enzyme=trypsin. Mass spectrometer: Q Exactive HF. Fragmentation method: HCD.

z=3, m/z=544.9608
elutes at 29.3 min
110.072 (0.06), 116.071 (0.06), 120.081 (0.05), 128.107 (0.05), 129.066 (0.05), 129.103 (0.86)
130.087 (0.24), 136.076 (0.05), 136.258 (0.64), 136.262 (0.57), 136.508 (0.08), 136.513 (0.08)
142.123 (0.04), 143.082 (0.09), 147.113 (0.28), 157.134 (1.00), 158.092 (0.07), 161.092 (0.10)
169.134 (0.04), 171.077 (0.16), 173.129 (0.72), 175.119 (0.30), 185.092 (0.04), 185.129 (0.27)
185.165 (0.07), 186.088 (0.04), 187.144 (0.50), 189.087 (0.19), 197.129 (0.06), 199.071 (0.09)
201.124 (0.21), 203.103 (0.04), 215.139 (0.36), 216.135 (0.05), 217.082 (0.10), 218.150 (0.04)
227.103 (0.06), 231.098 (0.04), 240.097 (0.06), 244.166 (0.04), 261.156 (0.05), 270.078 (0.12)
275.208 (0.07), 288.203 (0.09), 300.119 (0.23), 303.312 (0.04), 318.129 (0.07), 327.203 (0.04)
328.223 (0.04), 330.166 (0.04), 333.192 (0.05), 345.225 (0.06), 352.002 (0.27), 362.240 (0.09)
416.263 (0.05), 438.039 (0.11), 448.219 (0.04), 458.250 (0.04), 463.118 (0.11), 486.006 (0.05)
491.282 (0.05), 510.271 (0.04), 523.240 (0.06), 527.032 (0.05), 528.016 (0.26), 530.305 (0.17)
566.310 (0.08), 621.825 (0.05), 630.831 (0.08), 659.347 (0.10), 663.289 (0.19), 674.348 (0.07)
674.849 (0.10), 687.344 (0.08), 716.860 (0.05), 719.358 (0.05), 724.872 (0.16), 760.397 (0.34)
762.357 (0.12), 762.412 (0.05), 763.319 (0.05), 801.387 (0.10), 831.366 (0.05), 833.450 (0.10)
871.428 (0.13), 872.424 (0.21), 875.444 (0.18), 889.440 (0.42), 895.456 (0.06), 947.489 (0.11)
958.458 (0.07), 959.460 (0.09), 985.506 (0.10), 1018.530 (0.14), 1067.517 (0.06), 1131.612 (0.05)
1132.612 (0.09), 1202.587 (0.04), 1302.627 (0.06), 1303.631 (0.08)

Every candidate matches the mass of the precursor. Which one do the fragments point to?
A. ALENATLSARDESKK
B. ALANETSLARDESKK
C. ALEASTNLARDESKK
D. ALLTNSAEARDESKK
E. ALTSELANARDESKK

Answer: E

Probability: 0.99
Peak annotations: {"y_1-18": 129.10, "y_1-17": 130.09, "y_1": 147.11, "a_2": 157.13, "b_2": 185.13, "y_2": 275.21, "int(TSE-18)": 300.12, "int(TSE)": 318.13, "int(SEL)": 330.17, "y_3": 362.24, "y_4": 491.28, "y_10(2+)": 566.31, "y_11-18(2+)": 621.83, "y_11(2+)": 630.83, "y_12(2+)": 674.35, "y_12(2+) isotope": 674.85, "y_13(2+)": 724.87, "y_6": 762.41, "y_7": 833.45, "y_8": 947.49, "y_9": 1018.53, "y_10": 1131.61}